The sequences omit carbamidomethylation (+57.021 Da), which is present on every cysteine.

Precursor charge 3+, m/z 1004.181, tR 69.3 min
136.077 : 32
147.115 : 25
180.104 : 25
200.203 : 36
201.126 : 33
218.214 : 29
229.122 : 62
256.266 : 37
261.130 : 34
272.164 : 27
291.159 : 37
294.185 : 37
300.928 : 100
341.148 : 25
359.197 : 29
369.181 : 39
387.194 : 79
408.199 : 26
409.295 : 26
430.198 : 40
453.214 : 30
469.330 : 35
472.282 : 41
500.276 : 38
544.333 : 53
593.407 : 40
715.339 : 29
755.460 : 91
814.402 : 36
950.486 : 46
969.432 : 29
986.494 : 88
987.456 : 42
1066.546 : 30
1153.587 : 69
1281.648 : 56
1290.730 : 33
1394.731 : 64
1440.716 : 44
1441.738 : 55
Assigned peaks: y1 +K = 147.115; y2 +F = 294.185; y4 +HL = 544.333; y8 = 1066.546; y9 +S = 1153.587; y10 +Q = 1281.648; y11 +L = 1394.731; b2 +LD = 229.122; b4 +TG = 387.194; b5 +I = 500.276; y24-NH3 2+ = 1440.716; b4-H2O = 369.181; a2 = 201.126; a4 = 359.197; a5 = 472.282; internal-TGI = 272.164; immonium Y = 136.077
Proposed sequence: LDTGISFTEFTYQILQSMDYLHLFK [0.90]
Calculated monoisotopic mass: 3009.4834 Da | Bond coverage: 10 of 24 | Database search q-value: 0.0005 | Protein: Tyrosine--tRNA ligase (tyrS, A0AAW9JQI6) | Precursor neutral mass: 3009.521 Da

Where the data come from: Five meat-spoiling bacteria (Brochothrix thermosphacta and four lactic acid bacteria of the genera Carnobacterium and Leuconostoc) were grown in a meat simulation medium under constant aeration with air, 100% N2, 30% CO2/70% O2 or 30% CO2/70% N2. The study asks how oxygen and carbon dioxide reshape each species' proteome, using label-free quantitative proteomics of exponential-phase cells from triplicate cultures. The peptides result from digestion with trypsin. Instrument: Q Exactive HF-X (fragmentation by HCD).